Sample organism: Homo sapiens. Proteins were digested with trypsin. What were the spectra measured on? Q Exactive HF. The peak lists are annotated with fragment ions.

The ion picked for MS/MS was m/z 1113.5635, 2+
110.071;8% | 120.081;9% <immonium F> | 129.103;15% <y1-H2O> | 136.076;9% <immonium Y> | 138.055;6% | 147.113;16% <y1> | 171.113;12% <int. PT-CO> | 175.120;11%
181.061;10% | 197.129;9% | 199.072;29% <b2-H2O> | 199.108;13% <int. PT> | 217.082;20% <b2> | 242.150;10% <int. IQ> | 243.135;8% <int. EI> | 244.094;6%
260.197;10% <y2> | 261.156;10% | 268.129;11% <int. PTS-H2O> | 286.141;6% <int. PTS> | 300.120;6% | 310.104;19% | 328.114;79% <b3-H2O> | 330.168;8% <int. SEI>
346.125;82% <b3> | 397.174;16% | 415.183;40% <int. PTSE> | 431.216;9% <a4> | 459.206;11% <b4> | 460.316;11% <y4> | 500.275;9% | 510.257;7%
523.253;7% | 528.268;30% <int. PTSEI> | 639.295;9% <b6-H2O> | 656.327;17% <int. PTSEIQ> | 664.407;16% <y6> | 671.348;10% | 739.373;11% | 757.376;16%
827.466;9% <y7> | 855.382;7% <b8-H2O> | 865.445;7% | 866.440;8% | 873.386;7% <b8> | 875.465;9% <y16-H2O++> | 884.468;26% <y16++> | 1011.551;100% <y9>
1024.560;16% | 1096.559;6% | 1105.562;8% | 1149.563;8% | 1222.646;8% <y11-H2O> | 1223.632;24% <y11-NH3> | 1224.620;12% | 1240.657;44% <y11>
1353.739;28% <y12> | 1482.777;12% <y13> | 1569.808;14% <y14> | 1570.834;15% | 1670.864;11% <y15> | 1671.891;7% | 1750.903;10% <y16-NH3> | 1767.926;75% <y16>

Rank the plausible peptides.
#1 ESEIPTSEIQTPSYGFSLLK: high, 99%

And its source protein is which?
Protein AHNAK2 (AHNAK2, Q8IVF2), residues 5503 to 5522.

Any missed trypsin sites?
It has none.